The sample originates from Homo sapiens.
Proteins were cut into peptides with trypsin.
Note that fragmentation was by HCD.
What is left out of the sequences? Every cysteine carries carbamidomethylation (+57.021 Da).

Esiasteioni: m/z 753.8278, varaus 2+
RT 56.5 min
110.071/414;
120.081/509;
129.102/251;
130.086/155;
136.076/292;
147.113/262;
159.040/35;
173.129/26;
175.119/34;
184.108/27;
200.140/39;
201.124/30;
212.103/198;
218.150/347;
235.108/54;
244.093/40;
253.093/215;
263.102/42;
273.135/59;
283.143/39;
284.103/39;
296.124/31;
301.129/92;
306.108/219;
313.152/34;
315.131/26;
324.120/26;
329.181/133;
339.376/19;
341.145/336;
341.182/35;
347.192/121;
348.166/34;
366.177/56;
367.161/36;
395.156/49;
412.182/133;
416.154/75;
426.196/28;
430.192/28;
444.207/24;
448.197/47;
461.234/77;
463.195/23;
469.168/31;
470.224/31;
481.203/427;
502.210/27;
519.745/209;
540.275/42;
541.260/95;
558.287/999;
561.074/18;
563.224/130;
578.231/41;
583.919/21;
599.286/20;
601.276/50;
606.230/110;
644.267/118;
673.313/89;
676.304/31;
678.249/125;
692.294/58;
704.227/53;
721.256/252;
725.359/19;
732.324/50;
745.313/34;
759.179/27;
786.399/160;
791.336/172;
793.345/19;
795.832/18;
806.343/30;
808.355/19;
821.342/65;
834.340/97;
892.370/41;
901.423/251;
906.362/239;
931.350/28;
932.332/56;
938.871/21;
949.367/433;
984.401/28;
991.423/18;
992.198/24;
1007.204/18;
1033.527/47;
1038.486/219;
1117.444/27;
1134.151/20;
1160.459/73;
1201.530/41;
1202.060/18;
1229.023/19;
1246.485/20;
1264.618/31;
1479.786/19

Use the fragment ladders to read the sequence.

Neutral precursor mass: 1505.641 Da, from m/z 753.8278 at charge 2+.

y ladder, read from the C-terminal end, beginning with water plus a proton (19.018):
y1 147.113: +128.095 = K
y2 218.150: +71.037 = A
y3 347.192: +129.042 = E
y4 461.234: +114.042 = N
y5 558.287: +97.053 = P
y6 673.313: +115.026 = D
y7 786.399: +113.086 = L/I
y8 901.423: +115.024 = D
y9 1038.486: +137.063 = H
What is left from the last y ion to MH+: 468.16 = an unassigned stretch

The b series goes from the N-terminus, and its starting value is a proton (1.007):
b1 159.040: +158.033 = D with the terminal +43.01
b2 306.108: +147.068 = F
b3 469.168: +163.060 = Y
b4 606.230: +137.062 = H
b5 721.256: +115.026 = D
b6 834.340: +113.084 = L/I
b7 949.367: +115.027 = D
b9 1160.459: +211.092 = possibly N + P (order not shown)
Remaining mass between the last b ion and MH+ - H2O: 328.18 = an unassigned stretch

The peptide matched here is (+43.01)-DFYHDLDPNEAK; its mass is calculated as 1505.642 Da. Telling L from I takes more than these masses.

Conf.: firm, 99%
Annotated peaks: 110.071 (imm(H)) | 120.081 (imm(F)) | 129.102 (y1-H2O) | 130.086 (y1-NH3) | 136.076 (imm(Y)) | 147.113 (y1) | 159.040 (b1) | 184.108 (int PN-CO) | 200.140 (y2-H2O) | 201.124 (y2-NH3) | 212.103 (int PN) | 218.150 (y2) | 244.093 (int NE) | 253.093 (int HD) | 273.135 (int YH-CO) | 301.129 (int YH) | 306.108 (b2) | 315.131 (int NEA) | 329.181 (y3-H2O) | 341.145 (int PNE) | 347.192 (y3) | 366.177 (int HDL) | 412.182 (int PNEA) | 416.154 (int YHD) | 444.207 (y4-NH3) | 448.197 (int FYH) | 461.234 (y4) | 469.168 (b3) | 481.203 (int HDLD) | 519.745 (y9^2) | 540.275 (y5-H2O) | 541.260 (y5-NH3) | 558.287 (y5) | 563.224 (int FYHD) | 578.231 (a4) | 601.276 (y10^2) | 606.230 (b4) | 673.313 (y6) | 721.256 (b5) | 745.313 (p-NH3^2) | 786.399 (y7) | 806.343 (a6) | 834.340 (b6) | 901.423 (y8) | 931.350 (b7-H2O) | 949.367 (b7) | 1038.486 (y9) | 1160.459 (b9)